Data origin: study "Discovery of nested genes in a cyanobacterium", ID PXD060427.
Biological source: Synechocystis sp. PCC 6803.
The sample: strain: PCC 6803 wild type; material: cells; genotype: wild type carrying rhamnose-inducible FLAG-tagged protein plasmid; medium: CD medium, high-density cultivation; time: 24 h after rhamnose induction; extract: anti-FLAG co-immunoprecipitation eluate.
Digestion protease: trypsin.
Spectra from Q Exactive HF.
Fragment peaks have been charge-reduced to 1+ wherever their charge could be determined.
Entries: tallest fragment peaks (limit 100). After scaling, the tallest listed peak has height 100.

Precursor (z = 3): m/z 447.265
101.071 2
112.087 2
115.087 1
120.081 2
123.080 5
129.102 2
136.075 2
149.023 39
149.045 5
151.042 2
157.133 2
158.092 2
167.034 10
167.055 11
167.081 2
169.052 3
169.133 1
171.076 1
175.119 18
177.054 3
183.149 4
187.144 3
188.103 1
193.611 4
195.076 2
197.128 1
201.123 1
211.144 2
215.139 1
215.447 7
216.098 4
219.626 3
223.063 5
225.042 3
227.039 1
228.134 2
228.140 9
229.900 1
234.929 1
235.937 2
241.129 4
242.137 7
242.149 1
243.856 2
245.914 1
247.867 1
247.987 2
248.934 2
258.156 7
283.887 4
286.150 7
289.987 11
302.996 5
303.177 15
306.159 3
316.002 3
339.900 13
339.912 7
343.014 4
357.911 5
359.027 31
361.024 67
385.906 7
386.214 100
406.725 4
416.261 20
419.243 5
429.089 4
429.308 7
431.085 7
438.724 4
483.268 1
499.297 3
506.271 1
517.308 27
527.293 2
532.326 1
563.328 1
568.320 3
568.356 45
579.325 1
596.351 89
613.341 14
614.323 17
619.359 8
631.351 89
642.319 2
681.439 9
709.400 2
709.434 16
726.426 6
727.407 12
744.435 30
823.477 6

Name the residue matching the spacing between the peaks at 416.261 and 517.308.
Measured gap 101.047 versus residue mass 101.048: a match to threonine (T).

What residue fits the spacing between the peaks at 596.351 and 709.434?
The observed gap, 113.083, agrees with the residue mass of leucine or isoleucine (L/I), 113.084.

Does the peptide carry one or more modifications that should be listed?
Nope.

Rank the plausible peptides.
TRQPLINTLQR
P(correct): 0.99

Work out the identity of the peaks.
386.214  b3
596.351  b5
631.351  y5
568.356  a5
744.435  y6
517.308  y4
416.261  y3
175.119  y1
614.323  y5-NH3
709.434  b6
303.177  y2
613.341  y5-H2O
727.407  y6-NH3
681.439  a6
242.137  b4(2+)
286.150  y2-NH3
258.156  b2
726.426  y6-H2O
823.477  b7
193.611  b3(2+)
216.098  int. NT
183.149  int. PL-CO
241.129  b2-NH3
187.144  int. TL-CO
499.297  y4-H2O
211.144  int. PL
101.071  imm(Q)
228.134  int. IN
158.092  y1-NH3
112.087  imm(R-NH3)
188.103  int. NT-CO
579.325  b5-NH3
197.128  int. TL-H2O
242.149  int. LQ
483.268  b4
215.139  int. TL

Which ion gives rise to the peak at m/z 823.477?
m/z 823.477 corresponds to b7, i.e. the first 7 residues (TRQPLIN), charge 1+.